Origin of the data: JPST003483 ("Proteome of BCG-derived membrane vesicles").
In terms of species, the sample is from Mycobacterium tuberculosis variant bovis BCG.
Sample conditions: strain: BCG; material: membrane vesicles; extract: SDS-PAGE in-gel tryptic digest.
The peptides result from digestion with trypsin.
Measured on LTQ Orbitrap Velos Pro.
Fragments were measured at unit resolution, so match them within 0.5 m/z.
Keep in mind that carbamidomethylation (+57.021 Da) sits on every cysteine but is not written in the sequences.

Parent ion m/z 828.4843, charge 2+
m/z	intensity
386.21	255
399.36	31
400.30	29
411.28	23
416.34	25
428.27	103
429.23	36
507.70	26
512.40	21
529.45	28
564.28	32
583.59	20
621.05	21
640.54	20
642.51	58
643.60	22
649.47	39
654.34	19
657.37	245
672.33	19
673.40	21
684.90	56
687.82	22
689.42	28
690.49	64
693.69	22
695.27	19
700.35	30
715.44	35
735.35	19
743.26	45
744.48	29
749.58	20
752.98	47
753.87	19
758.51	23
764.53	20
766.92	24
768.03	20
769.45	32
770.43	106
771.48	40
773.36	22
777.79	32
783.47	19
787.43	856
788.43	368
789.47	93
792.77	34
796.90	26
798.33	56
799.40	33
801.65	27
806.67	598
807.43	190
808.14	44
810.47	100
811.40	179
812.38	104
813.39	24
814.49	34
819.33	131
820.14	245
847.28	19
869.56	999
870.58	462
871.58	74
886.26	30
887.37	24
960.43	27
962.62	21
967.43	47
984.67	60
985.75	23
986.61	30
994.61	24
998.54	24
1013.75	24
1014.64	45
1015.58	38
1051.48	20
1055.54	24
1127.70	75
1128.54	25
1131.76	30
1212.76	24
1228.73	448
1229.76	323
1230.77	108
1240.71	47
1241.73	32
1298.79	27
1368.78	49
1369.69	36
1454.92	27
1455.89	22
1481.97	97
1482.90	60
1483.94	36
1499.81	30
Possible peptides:
1. TGLRPFDVQLLGALR 99%
Mods: none
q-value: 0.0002
Protein: Protein translocase subunit SecA 2 (secA2, P9WGP3)
Observed mass: 1654.954 Da
Peak identities:
- b4-17, 411.28
- y4, 416.34
- b4, 428.27
- b4 isotope, 429.23
- y5-17, 512.40
- y5, 529.45
- y6, 642.51
- y6 isotope, 643.60
- b6-18, 654.34
- b6, 672.33
- b7-18, 769.45
- y7 or b7-17, 770.43
- b7, 787.43
- b7 isotope, 788.43
- p-18^2, 819.33
- y8, 869.56
- y8 isotope, 870.58
- y9, 984.67
- y9 isotope, 985.75
- a9, 986.61
- b9, 1014.64
- b10, 1127.70
- b10 isotope, 1128.54
- y10, 1131.76
- a11, 1212.76
- y11, 1228.73
- y11 isotope, 1229.76
- b11, 1240.71
- b11 isotope, 1241.73
- b13, 1368.78
- b13 isotope, 1369.69
- b14, 1481.97
- b14 isotope, 1482.90